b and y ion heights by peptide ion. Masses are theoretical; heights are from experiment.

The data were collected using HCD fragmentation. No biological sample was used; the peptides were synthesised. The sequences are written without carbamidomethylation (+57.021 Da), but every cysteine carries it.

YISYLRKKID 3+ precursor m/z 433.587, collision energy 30
134.045;2.0 [y1] 247.129;8.0 [y2] 277.155;4.0 [b2] 375.224;3.0 [y3] 386.756;4.0 [y6++] 468.287;6.0 [y7++] 511.803;100.0 [y8++] 568.345;30.0 [y9++] 659.420;2.0 [y5] 772.504;4.0 [y6]
935.567;2.0 [y7] 1022.599;2.0 [y8]

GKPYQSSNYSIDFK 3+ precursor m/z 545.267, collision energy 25
147.113;7.0 [y1] 186.124;40.0 [b2] 261.650;2.0 [y4++] 287.653;7.0 [b5++] 294.181;37.0 [y2] 305.166;6.0 [y5++] 331.169;4.0 [b6++] 374.685;2.0 [b7++] 386.697;13.0 [y6++] 409.208;22.0 [y3]
431.706;3.0 [b8++] 443.719;3.0 [y7++] 446.240;6.0 [b4] 513.238;7.0 [b9++] 522.292;38.0 [y4] 530.751;2.0 [y9++] 556.754;2.0 [b10++] 574.298;8.0 [b5] 594.780;2.0 [y10++] 609.324;100.0 [y5]
661.330;7.0 [b6] 670.810;2.0 [b12++] 724.838;36.0 [y12++] 748.362;8.0 [b7] 772.388;47.0 [y6] 862.405;25.0 [b8] 886.430;31.0 [y7] 973.463;7.0 [y8] 1025.469;7.0 [b9] 1060.495;10.0 [y9]
1112.501;2.0 [b10] 1188.553;2.0 [y10]

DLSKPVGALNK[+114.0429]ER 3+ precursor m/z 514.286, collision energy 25
175.119;11.0 [y1] 229.118;34.0 [b2] 273.653;6.0 [y3++] 304.162;41.0 [y2] 316.150;4.0 [b3] 320.687;2.0 [b6++] 330.675;31.0 [y4++] 349.198;4.0 [b7++] 384.716;15.0 [b8++] 387.217;45.0 [y5++]
422.735;8.0 [y6++] 441.258;5.0 [b9++] 444.245;2.0 [b4] 451.246;8.0 [y7++] 498.280;2.0 [b10++] 500.780;1.0 [y8++] 541.298;8.0 [b5] 546.299;43.0 [y3] 549.307;41.0 [y9++] 613.354;10.0 [y10++]
619.349;10.0 [b11++] 640.366;6.0 [b6] 656.870;95.0 [y11++] 660.342;100.0 [y4] 683.870;2.0 [b12++] 697.388;18.0 [b7] 713.412;1.0 [y12++] 768.425;62.0 [b8] 773.426;17.0 [y5] 844.464;2.0 [y6]
881.509;11.0 [b9] 901.485;9.0 [y7] 995.552;2.0 [b10] 1097.606;5.0 [y9]

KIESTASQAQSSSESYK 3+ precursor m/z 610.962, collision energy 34
147.113;12.0 [y1] 242.186;4.0 [b2] 310.176;17.0 [y2] 315.676;4.0 [b6++] 359.193;9.0 [b7++] 371.229;11.0 [b3] 397.208;30.0 [y3] 423.222;3.0 [b8++] 458.261;4.0 [b4] 458.740;7.0 [b9++]
526.251;10.0 [y4] 559.309;19.0 [b5] 613.283;23.0 [y5] 630.346;46.0 [b6] 700.315;39.0 [y6] 717.378;20.0 [b7] 787.347;100.0 [y7] 845.436;33.0 [b8] 915.405;31.0 [y8] 916.473;16.0 [b9]
986.443;28.0 [y9] 1044.532;1.0 [b10] 1114.501;1.0 [y10]